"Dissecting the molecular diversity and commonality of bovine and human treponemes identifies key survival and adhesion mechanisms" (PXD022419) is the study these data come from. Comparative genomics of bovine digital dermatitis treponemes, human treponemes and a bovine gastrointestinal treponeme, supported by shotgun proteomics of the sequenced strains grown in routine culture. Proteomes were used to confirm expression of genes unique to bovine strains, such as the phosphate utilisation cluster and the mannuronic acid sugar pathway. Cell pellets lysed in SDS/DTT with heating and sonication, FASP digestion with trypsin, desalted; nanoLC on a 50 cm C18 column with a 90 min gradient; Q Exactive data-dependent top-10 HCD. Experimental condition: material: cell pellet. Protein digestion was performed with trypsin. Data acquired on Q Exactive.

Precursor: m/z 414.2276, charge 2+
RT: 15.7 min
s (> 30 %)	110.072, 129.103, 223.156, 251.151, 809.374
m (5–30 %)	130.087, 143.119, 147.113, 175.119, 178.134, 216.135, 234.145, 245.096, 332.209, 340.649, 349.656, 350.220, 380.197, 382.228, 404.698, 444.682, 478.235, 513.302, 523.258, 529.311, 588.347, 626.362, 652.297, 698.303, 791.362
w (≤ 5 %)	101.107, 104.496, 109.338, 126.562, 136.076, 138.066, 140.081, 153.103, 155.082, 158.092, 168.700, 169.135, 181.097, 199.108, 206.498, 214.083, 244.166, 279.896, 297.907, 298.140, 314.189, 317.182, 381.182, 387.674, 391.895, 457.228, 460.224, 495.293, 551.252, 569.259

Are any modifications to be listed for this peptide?
Yes, list oxidation on M5.

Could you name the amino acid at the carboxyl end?
K, lysine.

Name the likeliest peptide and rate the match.
HLVPM[Oxidation]SK (almost certain)

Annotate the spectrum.
101.11 imm(K), 110.07 imm(H), 129.10 y1-H2O+, 130.09 y1-NH3+, 147.11 y1+, 216.14 y2-H2O+, 223.16 a2+, 234.15 y2+, 245.10 internal PM[Oxidation], 251.15 b2+, 317.18 y3-CH4SO+, 332.21 b3-H2O+, 350.22 b3+, 381.18 y3+, 382.23 precursor-CH4SO++, 460.22 y4-H2O+, 478.24 y4+, 513.30 y5-CH4SO+

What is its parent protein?
DNA-directed RNA polymerase subunit beta' (rpoC, A0AA87NRH8, Treponema medium), residues 1189 to 1195.

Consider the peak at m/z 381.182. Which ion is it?
m/z 381.182 is assigned as y3+, that is, the last 3 residues (MSK), charge 1+.

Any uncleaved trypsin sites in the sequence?
Missed cleavages: none.